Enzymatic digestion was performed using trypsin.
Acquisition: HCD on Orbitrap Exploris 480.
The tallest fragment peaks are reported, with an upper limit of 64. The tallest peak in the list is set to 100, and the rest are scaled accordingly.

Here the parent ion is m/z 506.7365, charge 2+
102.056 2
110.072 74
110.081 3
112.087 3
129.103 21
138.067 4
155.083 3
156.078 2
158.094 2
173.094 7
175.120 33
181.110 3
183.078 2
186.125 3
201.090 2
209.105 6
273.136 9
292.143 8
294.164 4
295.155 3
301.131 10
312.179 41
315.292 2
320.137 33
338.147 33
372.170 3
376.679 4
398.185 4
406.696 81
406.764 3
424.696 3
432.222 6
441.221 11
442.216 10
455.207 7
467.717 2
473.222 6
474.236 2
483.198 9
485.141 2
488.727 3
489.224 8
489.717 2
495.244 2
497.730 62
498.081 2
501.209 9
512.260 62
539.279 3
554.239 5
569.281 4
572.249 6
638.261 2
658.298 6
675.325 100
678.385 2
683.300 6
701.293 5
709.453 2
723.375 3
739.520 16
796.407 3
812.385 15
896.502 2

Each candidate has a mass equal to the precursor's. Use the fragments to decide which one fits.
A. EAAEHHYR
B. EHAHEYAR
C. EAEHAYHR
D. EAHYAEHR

The answer is EAHYAEHR, option D. Number of matched b and y ions: 6 for A, 4 for B, 7 for C and 13 for D.

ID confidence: 99%
Annotated peaks: 675.33 y5; 406.70 y6++; 110.07 imm H; 512.26 y4; 497.73 p-H2O++; 312.18 y2; 320.14 b3-H2O; 175.12 y1; 338.15 b3; 812.39 y6; 441.22 y3; 301.13 int. HY; 442.22 y7++; 501.21 b4; 273.14 int. HY-CO; 483.20 b4-H2O; 173.09 a2; 209.11 int. AH; 658.30 y5-NH3; 572.25 b5; 701.29 b6; 554.24 b5-H2O; 398.19 y6-NH3++; 295.16 y2-NH3; 112.09 imm R-NH3; 372.17 int. AHY; 181.11 int. AH-CO; 183.08 b2-H2O; 158.09 y1-NH3; 201.09 b2; 102.06 a1